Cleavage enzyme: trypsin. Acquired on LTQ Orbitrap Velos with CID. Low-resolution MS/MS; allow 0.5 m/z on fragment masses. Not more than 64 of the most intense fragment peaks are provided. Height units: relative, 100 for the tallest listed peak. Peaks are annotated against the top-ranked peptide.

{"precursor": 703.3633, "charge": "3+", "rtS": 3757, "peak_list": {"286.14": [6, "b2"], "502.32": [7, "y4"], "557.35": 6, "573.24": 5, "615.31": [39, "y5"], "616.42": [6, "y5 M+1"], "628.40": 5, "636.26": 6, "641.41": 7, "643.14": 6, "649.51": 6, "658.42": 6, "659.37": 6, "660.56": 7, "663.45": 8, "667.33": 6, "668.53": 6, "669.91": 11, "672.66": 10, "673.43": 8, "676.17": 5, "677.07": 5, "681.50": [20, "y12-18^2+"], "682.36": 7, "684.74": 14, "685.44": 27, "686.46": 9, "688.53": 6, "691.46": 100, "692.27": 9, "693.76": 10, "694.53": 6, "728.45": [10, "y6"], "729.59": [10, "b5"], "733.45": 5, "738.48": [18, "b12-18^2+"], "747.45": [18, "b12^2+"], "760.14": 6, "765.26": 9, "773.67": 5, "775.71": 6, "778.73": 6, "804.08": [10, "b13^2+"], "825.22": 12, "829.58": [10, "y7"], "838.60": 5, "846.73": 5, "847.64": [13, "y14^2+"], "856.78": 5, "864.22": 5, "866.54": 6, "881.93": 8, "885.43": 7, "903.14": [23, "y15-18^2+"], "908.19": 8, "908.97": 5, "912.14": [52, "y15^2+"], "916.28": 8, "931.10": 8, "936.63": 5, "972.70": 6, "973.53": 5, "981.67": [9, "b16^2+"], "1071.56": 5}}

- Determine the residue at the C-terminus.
  Lysine (K)

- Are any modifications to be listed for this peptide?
  Nope.

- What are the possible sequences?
  1) VWEWKENYGSTIINQLK, 0.99

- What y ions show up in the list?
  y4, y5, y6, y7, y14 and y15.

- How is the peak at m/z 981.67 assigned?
  m/z 981.67, ion b16^2+, the first 16 residues (VWEWKENYGSTIINQL), charge 2+.

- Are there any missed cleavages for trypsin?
  The chain stayed uncut after K5, which makes 1.